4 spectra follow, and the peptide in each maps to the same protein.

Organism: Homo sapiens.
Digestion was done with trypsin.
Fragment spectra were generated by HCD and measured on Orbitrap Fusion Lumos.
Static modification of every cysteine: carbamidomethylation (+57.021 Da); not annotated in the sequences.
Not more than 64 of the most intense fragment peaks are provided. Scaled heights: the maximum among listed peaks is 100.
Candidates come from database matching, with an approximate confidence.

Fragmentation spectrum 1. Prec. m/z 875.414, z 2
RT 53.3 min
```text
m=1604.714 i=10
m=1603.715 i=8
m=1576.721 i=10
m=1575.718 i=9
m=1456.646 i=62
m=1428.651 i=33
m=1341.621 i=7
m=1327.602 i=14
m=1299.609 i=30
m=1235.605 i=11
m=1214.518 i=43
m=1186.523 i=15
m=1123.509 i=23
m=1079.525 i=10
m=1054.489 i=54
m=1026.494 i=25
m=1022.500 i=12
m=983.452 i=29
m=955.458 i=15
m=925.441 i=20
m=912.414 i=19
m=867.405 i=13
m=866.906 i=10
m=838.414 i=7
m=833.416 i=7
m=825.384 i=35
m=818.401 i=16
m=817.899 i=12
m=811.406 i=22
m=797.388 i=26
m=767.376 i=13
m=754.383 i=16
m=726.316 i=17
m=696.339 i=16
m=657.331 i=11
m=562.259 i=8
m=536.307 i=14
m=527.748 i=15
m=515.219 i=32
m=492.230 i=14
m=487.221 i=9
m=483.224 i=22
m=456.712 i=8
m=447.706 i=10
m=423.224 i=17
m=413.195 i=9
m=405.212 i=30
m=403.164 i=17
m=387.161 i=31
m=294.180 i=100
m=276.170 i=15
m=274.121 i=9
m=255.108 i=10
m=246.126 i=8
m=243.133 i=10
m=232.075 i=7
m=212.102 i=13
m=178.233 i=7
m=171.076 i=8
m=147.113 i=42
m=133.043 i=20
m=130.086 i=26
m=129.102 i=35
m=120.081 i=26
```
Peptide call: DRDQPNVSAACLEFK, probability 0.99
Matched peaks:
147.113	y1
294.180	y2
423.224	y3
536.307	y4
696.339	y5
767.376	y6
838.414	y7
925.441	y8
1235.605	y11
817.899	y14 2+
387.161	b3
515.219	b4
726.316	b6
825.384	b7
413.195	b7 2+
912.414	b8
456.712	b8 2+
983.452	b9
492.230	b9 2+
1054.489	b10
527.748	b10 2+
1214.518	b11
1327.602	b12
1456.646	b13
1603.715	b14
129.102	y1-H2O
130.086	y1-NH3
276.170	y2-H2O
405.212	y3-H2O
255.108	b2-NH3
447.706	b8-H2O 2+
483.224	b9-H2O 2+
487.221	a4
797.388	a7
955.458	a9
1026.494	a10
1186.523	a11
1299.609	a12
1428.651	a13
1575.718	a14
866.906	precursor-NH3 2+
212.102	internal-PN
232.075	internal-AC
243.133	internal-LE
246.126	internal-CL-CO
274.121	internal-CL
403.164	internal-CLE
120.081	immonium F
133.043	immonium C(cam)
818.401	y14 2+ isotope
867.405	precursor-NH3 2+ isotope
1576.721	a14 isotope
1604.714	b14 isotope

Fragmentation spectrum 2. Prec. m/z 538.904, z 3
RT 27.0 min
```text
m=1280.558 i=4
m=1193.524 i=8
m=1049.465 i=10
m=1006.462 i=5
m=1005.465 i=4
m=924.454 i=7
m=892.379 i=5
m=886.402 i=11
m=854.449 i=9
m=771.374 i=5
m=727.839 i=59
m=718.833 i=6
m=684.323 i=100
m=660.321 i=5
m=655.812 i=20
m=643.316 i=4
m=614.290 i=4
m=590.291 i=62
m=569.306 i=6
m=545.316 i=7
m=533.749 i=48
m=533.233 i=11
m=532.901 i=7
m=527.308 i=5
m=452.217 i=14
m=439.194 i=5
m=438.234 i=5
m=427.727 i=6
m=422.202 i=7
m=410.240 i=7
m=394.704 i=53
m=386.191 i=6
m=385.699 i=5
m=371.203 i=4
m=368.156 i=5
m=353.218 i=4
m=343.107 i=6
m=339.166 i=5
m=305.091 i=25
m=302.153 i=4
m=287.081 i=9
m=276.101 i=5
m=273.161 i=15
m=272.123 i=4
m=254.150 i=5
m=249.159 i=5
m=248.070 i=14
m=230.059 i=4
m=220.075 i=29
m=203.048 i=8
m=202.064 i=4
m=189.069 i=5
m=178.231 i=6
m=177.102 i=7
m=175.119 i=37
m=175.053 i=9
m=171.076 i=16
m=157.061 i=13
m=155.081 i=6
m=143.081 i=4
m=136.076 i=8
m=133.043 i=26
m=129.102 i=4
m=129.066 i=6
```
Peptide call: CSGMLYDQDRVDR, probability 0.99
Matched peaks:
175.119	y1
545.316	y4
273.161	y4 2+
394.704	y6 2+
452.217	y7 2+
533.749	y8 2+
590.291	y9 2+
655.812	y10 2+
684.323	y11 2+
727.839	y12 2+
248.070	b2
305.091	b3
371.203	y3-H2O
527.308	y4-H2O
643.316	y5-NH3
771.374	y6-NH3
385.699	y6-H2O 2+
386.191	y6-NH3 2+
886.402	y7-NH3
1049.465	y8-NH3
718.833	y12-H2O 2+
230.059	b2-H2O
287.081	b3-H2O
133.043	a1
220.075	a2
532.901	precursor-H2O 3+
533.233	precursor-NH3 3+
189.069	internal-GM
276.101	internal-SGM
302.153	internal-GML
136.076	immonium Y

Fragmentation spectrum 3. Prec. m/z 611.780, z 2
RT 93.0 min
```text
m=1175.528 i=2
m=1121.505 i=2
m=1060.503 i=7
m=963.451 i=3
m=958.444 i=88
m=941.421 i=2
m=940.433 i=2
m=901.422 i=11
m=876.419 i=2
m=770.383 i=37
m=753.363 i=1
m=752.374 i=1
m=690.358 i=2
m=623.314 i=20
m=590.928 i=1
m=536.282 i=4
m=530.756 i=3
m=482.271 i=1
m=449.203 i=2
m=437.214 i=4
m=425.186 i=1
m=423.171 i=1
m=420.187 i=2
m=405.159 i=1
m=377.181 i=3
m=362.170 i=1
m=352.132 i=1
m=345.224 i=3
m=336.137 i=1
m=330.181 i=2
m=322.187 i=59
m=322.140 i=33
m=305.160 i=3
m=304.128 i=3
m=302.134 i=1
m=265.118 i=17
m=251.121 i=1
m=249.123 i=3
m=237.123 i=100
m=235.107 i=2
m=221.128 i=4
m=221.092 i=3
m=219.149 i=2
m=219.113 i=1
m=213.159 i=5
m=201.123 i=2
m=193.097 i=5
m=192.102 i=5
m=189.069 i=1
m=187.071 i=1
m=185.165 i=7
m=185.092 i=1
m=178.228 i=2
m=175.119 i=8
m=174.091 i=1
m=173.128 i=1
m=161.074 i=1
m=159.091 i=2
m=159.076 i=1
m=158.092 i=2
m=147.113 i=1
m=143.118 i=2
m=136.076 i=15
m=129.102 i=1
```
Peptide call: TYGMFSVDFR, probability 0.99
Matched peaks:
175.119	y1
322.187	y2
437.214	y3
536.282	y4
623.314	y5
770.383	y6
901.422	y7
958.444	y8
1121.505	y9
265.118	b2
322.140	b3
158.092	y1-NH3
305.160	y2-NH3
420.187	y3-NH3
752.374	y6-H2O
377.181	y6-NH3 2+
940.433	y8-H2O
941.421	y8-NH3
304.128	b3-H2O
237.123	a2
161.074	internal-GM-CO
189.069	internal-GM
193.097	internal-YG-CO
221.092	internal-YG
235.107	internal-FS
302.134	internal-SVD
336.137	internal-GMF
352.132	internal-YGM
362.170	internal-VDF
423.171	internal-GMFS
449.203	internal-FSVD
136.076	immonium Y

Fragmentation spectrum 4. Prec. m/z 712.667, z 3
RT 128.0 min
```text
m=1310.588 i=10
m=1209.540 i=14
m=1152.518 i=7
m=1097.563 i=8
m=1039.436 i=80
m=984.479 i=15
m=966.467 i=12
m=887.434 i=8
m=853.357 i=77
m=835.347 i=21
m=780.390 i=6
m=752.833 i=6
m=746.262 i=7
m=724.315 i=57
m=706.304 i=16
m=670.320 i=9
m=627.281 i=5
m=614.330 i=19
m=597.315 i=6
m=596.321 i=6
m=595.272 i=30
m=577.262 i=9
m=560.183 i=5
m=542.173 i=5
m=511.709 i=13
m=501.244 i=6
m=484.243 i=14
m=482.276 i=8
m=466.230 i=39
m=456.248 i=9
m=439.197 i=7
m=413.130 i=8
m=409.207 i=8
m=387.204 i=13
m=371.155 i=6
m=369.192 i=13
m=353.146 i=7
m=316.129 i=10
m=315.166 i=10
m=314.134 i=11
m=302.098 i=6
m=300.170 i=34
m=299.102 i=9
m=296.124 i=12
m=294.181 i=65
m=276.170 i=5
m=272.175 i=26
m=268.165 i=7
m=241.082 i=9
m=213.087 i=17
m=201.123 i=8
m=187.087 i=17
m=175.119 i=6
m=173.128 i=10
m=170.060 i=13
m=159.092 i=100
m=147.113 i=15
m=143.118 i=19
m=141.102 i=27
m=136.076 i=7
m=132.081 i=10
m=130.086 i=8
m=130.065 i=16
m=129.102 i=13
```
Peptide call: LWSLNPDTGLWEEEGDFK, probability 0.99
Matched peaks:
147.113	y1
294.181	y2
409.207	y3
466.230	y4
595.272	y5
724.315	y6
853.357	y7
1039.436	y8
1152.518	y9
1209.540	y10
1310.588	y11
300.170	b2
387.204	b3
614.330	b5
984.479	b9
1097.563	b10
129.102	y1-H2O
130.086	y1-NH3
276.170	y2-H2O
577.262	y5-H2O
706.304	y6-H2O
835.347	y7-H2O
511.709	y8-NH3 2+
752.833	y13-H2O 2+
369.192	b3-H2O
482.276	b4-H2O
596.321	b5-H2O
966.467	b9-H2O
272.175	a2
173.128	internal-SL-CO
201.123	internal-SL
213.087	internal-PD
296.124	internal-PDT-H2O
302.098	internal-EGD
314.134	internal-PDT
315.166	internal-SLN
316.129	internal-WE
371.155	internal-PDTG
484.243	internal-PDTGL
501.244	internal-WSLN
670.320	internal-PDTGLW
159.092	immonium W

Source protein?
Cartilage intermediate layer protein 1 (CILP, O75339).

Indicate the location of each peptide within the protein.
TYGMFSVDFR (656-665), LWSLNPDTGLWEEEGDFK (698-715), DRDQPNVSAACLEFK (995-1009), CSGMLYDQDRVDR (1010-1022).

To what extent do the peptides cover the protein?
The coverage comes to 56 of 1184 residues, or 5%.